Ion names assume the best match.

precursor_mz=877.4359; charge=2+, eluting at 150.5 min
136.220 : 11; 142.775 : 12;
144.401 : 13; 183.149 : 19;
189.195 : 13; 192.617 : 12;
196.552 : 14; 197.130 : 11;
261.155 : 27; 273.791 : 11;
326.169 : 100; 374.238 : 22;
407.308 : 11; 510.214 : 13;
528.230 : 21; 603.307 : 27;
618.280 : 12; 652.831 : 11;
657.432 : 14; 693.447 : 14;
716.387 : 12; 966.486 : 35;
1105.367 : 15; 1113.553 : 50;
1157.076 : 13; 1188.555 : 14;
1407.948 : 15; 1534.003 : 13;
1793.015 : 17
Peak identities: y3 +GGK = 261.155 | y4 +I = 374.238 | y6 +ND = 603.307 | y7 +L = 716.387 | y9 +SY = 966.486 | y10 +F = 1113.553 | b5 = 528.230 | b5-H2O = 510.214 | internal-PLD = 326.169
Matches:
1. DSPLDIFSYLNDIGGK, probability 90%
Chemical formula: C79H120N18O27
Precursor mass error: +0.1 ppm
Share of listed intensity explained: 54%
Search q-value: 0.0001
Neutral mass: 1752.857 Da
Residues whose order the peaks leave open: D1-D5, S8-Y9, N11-D12, G14-K16

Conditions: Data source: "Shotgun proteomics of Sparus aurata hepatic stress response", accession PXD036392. Taxonomy: Sparus aurata. Experimental condition: material: liver; trial: hypoxia; time: 48 h. Proteolytic enzyme: trypsin. MS/MS acquired on Q Exactive.